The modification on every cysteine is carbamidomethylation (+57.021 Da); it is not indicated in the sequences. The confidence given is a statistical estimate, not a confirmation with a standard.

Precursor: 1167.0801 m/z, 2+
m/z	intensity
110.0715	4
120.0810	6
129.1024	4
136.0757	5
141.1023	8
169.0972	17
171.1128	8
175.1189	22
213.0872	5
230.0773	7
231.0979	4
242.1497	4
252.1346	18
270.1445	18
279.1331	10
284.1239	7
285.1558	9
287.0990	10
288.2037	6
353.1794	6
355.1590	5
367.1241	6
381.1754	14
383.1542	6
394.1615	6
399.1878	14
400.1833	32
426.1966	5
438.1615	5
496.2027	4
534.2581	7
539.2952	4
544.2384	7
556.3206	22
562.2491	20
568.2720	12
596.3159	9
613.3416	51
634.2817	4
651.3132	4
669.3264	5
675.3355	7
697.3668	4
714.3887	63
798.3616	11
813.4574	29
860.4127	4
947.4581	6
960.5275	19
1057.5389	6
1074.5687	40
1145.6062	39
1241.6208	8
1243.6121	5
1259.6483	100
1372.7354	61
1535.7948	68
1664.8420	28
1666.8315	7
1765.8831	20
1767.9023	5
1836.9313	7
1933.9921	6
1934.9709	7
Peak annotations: y1 +R (175.1189), y2 +I (288.2037), y5 +PGN (556.3206), y6 +G (613.3416), y7 +T (714.3887), y8 +V (813.4574), y9 +F (960.5275), y10 +N (1074.5687), y11 +A (1145.6062), y12 +N (1259.6483), y13 +I (1372.7354), y14 +Y (1535.7948), y15 +E (1664.8420), y16 +T (1765.8831), y17 +A (1836.9313), y18 +P (1933.9921), b2 +LG (171.1128), b3 +N (285.1558), b4 +D (400.1833), b6 +PA (568.2720), b7 +T (669.3264), b8 +E (798.3616), y5-NH3 (539.2952), y6-NH3 (596.3159), y7-NH3 (697.3668), y10-NH3 (1057.5389), b4-NH3 (383.1542), b7-H2O (651.3132), internal PA-CO (141.1023), internal PA (169.0972), internal DP (213.0872), internal ND (230.0773), internal TE (231.0979), internal PAT-H2O (252.1346), internal PAT (270.1445), internal DPA (284.1239), internal GND (287.0990), internal TEY (394.1615), internal PATE (399.1878), internal PATEY (562.2491), internal PATEYI (675.3355), Imm-F (120.0810), Imm-Y (136.0757)
Possible peptides:
1. LGNDPATEYINANFVTGPGNIR, probability 0.99
PTMs: none | Formula: C102H157N29O34 | Theoretical neutral mass: 2332.1448 Da | Explained intensity: 87% | Bond coverage: 18 of 21

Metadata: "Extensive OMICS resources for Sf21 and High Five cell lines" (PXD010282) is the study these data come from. The study covers Spodoptera frugiperda and Trichoplusia ni. Cleaved with trypsin. Fragments with a clear isotope pattern were recalculated as singly charged ions.